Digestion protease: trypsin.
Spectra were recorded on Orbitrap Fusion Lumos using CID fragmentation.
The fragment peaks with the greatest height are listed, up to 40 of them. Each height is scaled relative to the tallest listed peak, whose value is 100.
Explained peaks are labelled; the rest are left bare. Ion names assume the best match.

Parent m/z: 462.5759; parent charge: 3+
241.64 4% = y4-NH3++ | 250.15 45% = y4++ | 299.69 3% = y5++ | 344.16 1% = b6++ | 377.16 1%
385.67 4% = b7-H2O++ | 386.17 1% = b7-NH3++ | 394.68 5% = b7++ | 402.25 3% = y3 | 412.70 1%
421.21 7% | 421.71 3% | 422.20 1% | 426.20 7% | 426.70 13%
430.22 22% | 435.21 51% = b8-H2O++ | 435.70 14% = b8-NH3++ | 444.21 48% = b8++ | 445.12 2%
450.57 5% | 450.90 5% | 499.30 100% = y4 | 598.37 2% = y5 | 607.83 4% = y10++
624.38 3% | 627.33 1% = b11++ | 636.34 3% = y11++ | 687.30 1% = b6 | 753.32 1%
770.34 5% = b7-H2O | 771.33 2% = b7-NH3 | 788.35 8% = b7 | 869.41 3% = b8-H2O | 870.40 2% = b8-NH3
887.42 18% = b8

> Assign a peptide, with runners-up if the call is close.
NGTREETVPIRN, 99%